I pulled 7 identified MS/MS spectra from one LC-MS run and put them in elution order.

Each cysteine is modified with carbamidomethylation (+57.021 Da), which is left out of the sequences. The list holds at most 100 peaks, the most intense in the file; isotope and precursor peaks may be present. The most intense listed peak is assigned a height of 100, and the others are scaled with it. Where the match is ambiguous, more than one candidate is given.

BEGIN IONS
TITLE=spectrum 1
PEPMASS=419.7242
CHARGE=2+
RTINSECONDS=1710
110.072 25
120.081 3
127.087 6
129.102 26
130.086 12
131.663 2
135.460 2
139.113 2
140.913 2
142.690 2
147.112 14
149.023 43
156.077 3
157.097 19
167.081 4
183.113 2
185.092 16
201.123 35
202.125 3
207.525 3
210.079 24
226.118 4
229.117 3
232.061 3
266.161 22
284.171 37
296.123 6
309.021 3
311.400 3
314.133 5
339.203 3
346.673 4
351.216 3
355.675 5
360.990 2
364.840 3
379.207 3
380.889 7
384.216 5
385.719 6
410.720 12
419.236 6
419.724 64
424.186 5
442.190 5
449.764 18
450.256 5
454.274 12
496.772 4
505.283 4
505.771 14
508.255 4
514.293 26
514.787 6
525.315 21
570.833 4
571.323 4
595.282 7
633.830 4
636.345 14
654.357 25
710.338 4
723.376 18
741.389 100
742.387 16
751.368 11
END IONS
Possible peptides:
  PSEAGIHK - firm, 99%
Mods: none
Chemical formula: C36H59N11O12
Monoisotopic mass: 837.4345 Da
Intensity explained: 62%
Stretches of unproven order: none
Peak identities: 110.07 immonium H, 129.10 y1-H2O, 130.09 y1-NH3, 147.11 y1, 157.10 a2, 167.08 b2-H2O, 185.09 b2, 266.16 y2-H2O, 284.17 y2, 296.12 b3-H2O, 314.13 b3, 346.67 b7++, 379.21 AGIH internal, 410.72 precursor-H2O++, 419.72 precursor++, 424.19 b5-H2O, 442.19 b5, 454.27 y4, 525.32 y5, 636.35 y6-H2O, 654.36 y6, 723.38 y7-H2O, 741.39 y7, 742.39 y7 iso1

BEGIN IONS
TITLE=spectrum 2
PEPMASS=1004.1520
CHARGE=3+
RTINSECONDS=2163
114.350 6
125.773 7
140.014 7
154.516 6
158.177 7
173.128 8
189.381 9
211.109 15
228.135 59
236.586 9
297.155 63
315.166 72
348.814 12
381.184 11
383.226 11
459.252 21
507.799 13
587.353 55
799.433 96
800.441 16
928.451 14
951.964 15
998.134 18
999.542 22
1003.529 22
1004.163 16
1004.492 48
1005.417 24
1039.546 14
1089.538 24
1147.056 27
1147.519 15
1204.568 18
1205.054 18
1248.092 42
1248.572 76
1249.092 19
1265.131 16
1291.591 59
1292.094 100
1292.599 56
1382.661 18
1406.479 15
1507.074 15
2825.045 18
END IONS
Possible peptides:
  LNSLSSDDTSSLSSNHDHLTVPDKPAGSK picked at isotope +1 - good, 90%
Mods: none
Chemical formula: C124H201N37O50
Monoisotopic mass: 3008.4323 Da
Intensity explained: 63%
Stretches of unproven order: L1-N2, T9-L19, T20-V21, P22-D23, P25-K29
Peak identities: 211.11 b2-NH3, 228.14 b2, 297.16 b3-H2O, 315.17 b3, 459.25 y5, 587.35 y6, 799.43 y8, 800.44 y8 iso1, 998.13 precursor-NH3+++, 999.54 y10, 1089.54 y21++, 1147.06 y22++, 1204.57 y23++, 1248.09 y24++, 1291.59 y25++, 1292.09 y25++ iso1, 1292.60 y25++ iso2, 1382.66 y27-H2O++

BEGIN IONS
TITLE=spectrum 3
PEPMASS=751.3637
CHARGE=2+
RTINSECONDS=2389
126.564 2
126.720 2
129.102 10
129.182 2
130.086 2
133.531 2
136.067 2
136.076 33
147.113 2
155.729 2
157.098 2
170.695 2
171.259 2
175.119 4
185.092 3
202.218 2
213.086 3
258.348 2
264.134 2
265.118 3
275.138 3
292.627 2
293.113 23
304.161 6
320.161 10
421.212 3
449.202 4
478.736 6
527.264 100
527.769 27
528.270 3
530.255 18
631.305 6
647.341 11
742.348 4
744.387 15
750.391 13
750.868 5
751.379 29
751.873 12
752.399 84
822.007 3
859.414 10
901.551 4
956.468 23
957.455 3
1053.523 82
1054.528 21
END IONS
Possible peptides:
  GVYEPPDLTPEER - firm, 99%
Mods: none
Chemical formula: C66H100N16O24
Monoisotopic mass: 1500.7096 Da
Intensity explained: 68%
Stretches of unproven order: G1-V2, P10-E11
Peak identities: 129.10 a2, 136.08 immonium Y, 157.10 b2, 175.12 y1, 185.09 PD-CO internal, 213.09 PD internal, 265.12 YE-CO internal, 293.11 YE internal, 304.16 y2, 320.16 b3, 449.20 b4, 478.74 y8++, 527.26 y9++, 527.77 y9++ iso1, 528.27 y9++ iso2, 530.26 y4, 631.31 y5, 742.35 precursor-H2O++, 744.39 y6, 859.41 y7, 956.47 y8, 1053.52 y9, 1054.53 y9 iso1

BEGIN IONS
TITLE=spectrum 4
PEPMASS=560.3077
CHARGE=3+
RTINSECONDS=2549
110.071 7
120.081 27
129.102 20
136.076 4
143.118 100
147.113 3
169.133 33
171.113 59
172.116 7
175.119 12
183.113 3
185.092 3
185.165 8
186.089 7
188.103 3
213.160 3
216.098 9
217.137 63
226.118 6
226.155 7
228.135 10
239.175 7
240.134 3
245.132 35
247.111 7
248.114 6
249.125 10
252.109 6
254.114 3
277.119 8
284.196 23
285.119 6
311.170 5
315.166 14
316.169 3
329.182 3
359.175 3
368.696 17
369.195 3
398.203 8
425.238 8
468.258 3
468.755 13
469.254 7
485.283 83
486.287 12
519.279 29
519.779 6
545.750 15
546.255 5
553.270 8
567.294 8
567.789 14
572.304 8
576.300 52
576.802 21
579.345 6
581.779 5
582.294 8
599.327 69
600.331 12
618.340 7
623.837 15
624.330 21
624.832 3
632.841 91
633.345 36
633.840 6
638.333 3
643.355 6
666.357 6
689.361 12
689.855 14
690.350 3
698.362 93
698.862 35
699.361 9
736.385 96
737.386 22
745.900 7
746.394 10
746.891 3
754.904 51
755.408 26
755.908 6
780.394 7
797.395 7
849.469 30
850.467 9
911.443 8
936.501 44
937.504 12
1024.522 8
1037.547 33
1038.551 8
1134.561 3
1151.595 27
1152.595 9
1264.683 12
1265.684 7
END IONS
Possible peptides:
  AVIMLNTSLHNPNVR - firm, 99%
Mods: none
Chemical formula: C72H123N23O21S
Monoisotopic mass: 1677.8985 Da
Intensity explained: 83%
Stretches of unproven order: A1-V2, P12-V14
Peak identities: 110.07 immonium H, 143.12 a2, 171.11 b2, 172.12 b2 iso1, 175.12 y1, 185.17 VI-CO internal, 188.10 NT-CO internal, 213.16 VI internal, 216.10 NT internal, 217.14 IM-CO internal, 228.14 LN internal, 245.13 IM internal, 252.11 HN internal, 284.20 b3, 311.17 PNV internal, 329.18 LNT internal, 359.18 MLN internal, 368.70 y6++, 369.20 y6++ iso1, 425.24 y7++, 468.26 y4-NH3, 468.76 y8++, 469.25 y8++ iso1, 485.28 y4, 486.29 y4 iso1, 519.28 y9++, 519.78 y9++ iso1, 567.29 y10-H2O++, 567.79 y10-NH3++, 576.30 y10++, 576.80 y10++ iso1, 582.29 y5-NH3, 599.33 y5, 600.33 y5 iso1, 623.84 y11-H2O++, 624.33 y11-NH3++, 624.83 y11-NH3++ iso1, 632.84 y11++, 633.35 y11++ iso1, 689.36 y12-H2O++, 689.86 y12-NH3++, 690.35 y12-NH3++ iso1, 698.36 y12++, 698.86 y12++ iso1, 699.36 y12++ iso2, 736.39 y6, 737.39 y6 iso1, 745.90 y13-H2O++, 746.39 y13-NH3++, 746.89 y13-NH3++ iso1, 754.90 y13++, 755.41 y13++ iso1, 755.91 y13++ iso2, 849.47 y7, 850.47 y7 iso1, 936.50 y8, 937.50 y8 iso1, 1037.55 y9, 1038.55 y9 iso1, 1134.56 y10-NH3, 1151.60 y10, 1152.60 y10 iso1, 1264.68 y11, 1265.68 y11 iso1

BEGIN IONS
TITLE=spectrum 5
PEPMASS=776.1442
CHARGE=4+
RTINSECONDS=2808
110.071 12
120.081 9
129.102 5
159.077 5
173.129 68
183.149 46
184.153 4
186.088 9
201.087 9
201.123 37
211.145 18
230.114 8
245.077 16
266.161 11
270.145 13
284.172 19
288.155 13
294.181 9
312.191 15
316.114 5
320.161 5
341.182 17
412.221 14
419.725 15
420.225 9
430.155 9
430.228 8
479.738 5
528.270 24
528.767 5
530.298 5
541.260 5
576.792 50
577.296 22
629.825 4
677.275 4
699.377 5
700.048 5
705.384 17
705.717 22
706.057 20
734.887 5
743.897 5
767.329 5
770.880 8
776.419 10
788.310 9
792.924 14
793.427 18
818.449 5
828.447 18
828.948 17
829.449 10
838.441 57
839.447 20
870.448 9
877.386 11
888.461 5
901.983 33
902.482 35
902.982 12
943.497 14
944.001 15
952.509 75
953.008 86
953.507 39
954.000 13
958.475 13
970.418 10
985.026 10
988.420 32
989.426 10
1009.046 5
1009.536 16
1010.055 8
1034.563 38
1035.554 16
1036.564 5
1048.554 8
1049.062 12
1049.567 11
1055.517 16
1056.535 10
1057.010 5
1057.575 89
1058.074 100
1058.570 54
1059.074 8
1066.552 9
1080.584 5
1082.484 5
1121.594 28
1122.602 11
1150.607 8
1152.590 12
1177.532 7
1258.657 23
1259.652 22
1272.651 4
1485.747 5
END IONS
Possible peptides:
  SLSAAEDEGQPITFAVQVHSPVPSEAGIHK - firm, 99%
Mods: none
Chemical formula: C136H213N37O46
Monoisotopic mass: 3100.5465 Da
Intensity explained: 80%
Stretches of unproven order: S1-L2, E6-Q10, V16-V18, P21-V22, P23-I28, H29-K30
Peak identities: 110.07 immonium H, 120.08 immonium F, 129.10 y1-H2O, 159.08 SA internal, 173.13 a2, 183.15 PI-CO internal, 184.15 PI-CO internal iso1, 186.09 GQ internal, 201.09 AE internal, 201.12 b2, 211.15 PI internal, 230.11 SAA internal, 245.08 ED internal, 266.16 y2-H2O, 270.15 b3-H2O, 284.17 y2, 288.16 b3, 294.18 PVP internal, 312.19 PIT internal, 316.11 AED internal, 320.16 TFA internal, 341.18 b4-H2O, 412.22 b5-H2O, 419.73 y8++, 420.23 y8++ iso1, 430.16 DEGQ internal, 430.23 b5, 530.30 PITFA internal, 541.26 b6-H2O, 629.83 y12++, 705.38 y20+++, 705.72 y20+++ iso1, 706.06 y20+++ iso2, 734.89 y14-NH3++, 792.92 y15++, 793.43 y15++ iso1, 828.45 y16++, 828.95 y16++ iso1, 829.45 y16++ iso2, 838.44 y8, 839.45 y8 iso1, 901.98 y17++, 902.48 y17++ iso1, 902.98 y17++ iso2, 943.50 y18-H2O++, 944.00 y18-H2O++ iso1, 952.51 y18++, 953.01 y18++ iso1, 953.51 y18++ iso2, 970.42 b10-H2O, 988.42 b10, 989.43 b10 iso1, 1009.05 y19++, 1034.56 y10, 1048.55 y20-H2O++, 1049.06 y20-NH3++, 1049.57 y20-NH3++ iso1, 1057.58 y20++, 1058.07 y20++ iso1, 1058.57 y20++ iso2, 1059.07 y20++ iso3, 1121.59 y11, 1122.60 y11 iso1, 1258.66 y12, 1259.65 y12 iso1

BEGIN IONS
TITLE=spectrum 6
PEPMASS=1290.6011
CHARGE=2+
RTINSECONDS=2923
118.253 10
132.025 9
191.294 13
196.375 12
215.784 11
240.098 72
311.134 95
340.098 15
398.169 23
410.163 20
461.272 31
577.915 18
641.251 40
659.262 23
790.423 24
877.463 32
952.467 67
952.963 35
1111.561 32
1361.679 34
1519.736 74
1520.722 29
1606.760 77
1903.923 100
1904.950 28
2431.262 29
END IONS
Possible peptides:
  Q[+0.9840]QASSSSPSLSGTSYSFSSLENTVK - good, 85%
Mods: deamidation on Q1
Chemical formula: C108H170N28O45
Monoisotopic mass: 2579.1875 Da
Intensity explained: 72%
Stretches of unproven order: Q1-S7, P8-L10, G12-Y15, S16-F17, S19-E21, N22-K25
Peak identities: 240.10 b2-H2O, 311.13 b3-H2O, 398.17 b4-H2O, 461.27 y4, 659.26 b7-H2O, 790.42 y7, 877.46 y8, 952.47 y18++, 952.96 y18++ iso1, 1111.56 y10, 1519.74 y14, 1606.76 y15, 1903.92 y18

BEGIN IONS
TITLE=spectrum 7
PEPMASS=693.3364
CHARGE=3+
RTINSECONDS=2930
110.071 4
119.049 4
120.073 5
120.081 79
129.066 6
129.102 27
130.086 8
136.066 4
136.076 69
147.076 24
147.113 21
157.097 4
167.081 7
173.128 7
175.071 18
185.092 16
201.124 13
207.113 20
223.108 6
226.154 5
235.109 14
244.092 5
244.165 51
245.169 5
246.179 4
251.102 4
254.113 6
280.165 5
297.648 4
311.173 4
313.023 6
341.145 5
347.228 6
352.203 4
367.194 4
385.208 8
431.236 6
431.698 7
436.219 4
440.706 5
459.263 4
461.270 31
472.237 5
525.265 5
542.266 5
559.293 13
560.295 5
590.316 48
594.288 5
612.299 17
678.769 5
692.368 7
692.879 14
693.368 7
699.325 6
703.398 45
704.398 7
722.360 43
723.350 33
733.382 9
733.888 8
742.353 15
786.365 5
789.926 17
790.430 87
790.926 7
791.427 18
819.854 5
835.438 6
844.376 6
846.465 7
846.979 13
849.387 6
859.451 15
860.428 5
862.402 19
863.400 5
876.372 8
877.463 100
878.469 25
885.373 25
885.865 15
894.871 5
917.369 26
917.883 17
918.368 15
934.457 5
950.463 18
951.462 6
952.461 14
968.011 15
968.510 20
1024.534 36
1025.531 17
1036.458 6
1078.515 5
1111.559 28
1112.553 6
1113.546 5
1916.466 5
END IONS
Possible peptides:
  SSPSLSGTSYSFSSLENTVK - firm, 99%
Mods: none
Chemical formula: C89H140N22O35
Monoisotopic mass: 2076.9851 Da
Intensity explained: 61%
Stretches of unproven order: P3-S4, S6-Y10
Peak identities: 120.08 immonium F, 129.10 y1-H2O, 130.09 y1-NH3, 136.08 immonium Y, 147.08 a2, 147.11 y1, 157.10 SP-CO internal, 167.08 SP-H2O internal, 173.13 SL-CO internal, 175.07 b2, 185.09 SP internal, 201.12 SL internal, 207.11 SF-CO internal, 223.11 SY-CO internal, 235.11 SF internal, 244.09 EN internal, 246.18 y2, 251.10 SY internal, 254.11 b3-H2O, 341.15 b4-H2O, 347.23 y3, 352.20 y6++, 385.21 SPSL internal, 461.27 y4, 472.24 b5, 590.32 y5, 699.33 b8-H2O, 703.40 y6, 704.40 y6 iso1, 723.35 y13-NH3++, 786.37 b9-H2O, 790.43 y7, 791.43 y7 iso1, 859.45 y8-H2O, 860.43 y16++, 877.46 y8, 878.47 y8 iso1, 952.46 y18++, 1024.53 y9, 1025.53 y9 iso1, 1036.46 b11-H2O, 1111.56 y10, 1112.55 y10 iso1

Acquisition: Sample source (organism): Homo sapiens. The peptide ions were fragmented by HCD.